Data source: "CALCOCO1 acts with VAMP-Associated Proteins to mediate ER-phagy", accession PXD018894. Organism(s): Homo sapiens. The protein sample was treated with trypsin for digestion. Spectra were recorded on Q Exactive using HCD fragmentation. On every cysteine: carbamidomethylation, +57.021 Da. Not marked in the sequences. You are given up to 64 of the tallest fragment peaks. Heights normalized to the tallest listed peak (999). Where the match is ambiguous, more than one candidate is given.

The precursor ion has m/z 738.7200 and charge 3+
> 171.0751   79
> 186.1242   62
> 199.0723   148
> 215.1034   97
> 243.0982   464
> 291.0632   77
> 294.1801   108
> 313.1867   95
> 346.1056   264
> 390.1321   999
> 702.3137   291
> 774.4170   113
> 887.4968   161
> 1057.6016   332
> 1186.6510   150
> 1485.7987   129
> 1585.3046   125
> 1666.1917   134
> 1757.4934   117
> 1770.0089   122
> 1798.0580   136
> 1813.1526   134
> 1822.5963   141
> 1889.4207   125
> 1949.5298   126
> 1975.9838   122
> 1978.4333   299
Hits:
1) [Delta:H(2)C(2)]-TDM[Oxidation]IQALGGVEGILEHTLFK - toss-up
Labelled peaks:
  215.10 a2
  243.10 b2
  294.18 y2
  313.19 internal IQA
  390.13 b3
  702.31 b6
  774.42 y6
  887.50 y7
  1057.60 y9
  1186.65 y10